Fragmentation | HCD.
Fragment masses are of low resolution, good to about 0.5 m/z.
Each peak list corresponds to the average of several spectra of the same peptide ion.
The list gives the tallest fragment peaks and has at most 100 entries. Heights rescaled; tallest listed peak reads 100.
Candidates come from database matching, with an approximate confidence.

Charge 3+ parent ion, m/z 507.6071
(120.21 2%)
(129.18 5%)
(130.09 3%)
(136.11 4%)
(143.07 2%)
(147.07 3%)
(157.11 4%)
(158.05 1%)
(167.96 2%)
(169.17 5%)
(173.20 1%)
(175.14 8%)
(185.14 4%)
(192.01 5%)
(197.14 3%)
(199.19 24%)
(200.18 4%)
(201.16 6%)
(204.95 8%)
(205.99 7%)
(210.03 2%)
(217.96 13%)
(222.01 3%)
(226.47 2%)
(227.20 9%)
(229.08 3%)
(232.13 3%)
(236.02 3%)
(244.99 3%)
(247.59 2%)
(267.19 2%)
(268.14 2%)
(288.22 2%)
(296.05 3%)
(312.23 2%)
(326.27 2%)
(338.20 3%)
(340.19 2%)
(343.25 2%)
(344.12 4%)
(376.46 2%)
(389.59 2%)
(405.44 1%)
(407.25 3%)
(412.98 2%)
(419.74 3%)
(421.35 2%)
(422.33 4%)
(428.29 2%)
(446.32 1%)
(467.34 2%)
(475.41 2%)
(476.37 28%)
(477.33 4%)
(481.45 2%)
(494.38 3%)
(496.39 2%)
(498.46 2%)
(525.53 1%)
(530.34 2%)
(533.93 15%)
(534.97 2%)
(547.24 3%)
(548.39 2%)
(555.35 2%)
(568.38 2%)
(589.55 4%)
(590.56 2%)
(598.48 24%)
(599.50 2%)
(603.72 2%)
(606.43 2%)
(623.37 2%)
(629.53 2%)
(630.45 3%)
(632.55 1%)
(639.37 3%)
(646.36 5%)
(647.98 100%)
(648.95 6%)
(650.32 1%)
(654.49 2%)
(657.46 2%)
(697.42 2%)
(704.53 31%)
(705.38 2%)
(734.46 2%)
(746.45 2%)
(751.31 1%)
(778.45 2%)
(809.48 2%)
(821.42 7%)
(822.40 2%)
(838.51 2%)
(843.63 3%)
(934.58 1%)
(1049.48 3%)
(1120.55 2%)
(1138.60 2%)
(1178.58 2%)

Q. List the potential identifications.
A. ILVEDISQEYRR (confidence 99%)

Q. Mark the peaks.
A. y10^2 = 647.98, y11^2 = 704.53, y7^2 or y3-18 = 476.37, y9^2 = 598.48, a2 = 199.19, y8^2 = 533.93, b2 = 227.20, y1 = 175.14, immonium Y = 136.11, y6^2 = 419.74, y3 = 494.38

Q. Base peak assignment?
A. Ion y10^2 is the peak at m/z 647.98: the last 10 residues (VEDISQEYRR), charge 2+.

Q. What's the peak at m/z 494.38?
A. m/z 494.38: y3, the last 3 residues (YRR), charge 1+.

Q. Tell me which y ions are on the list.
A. y1, y3, y6, y8, y9, y10 and y11.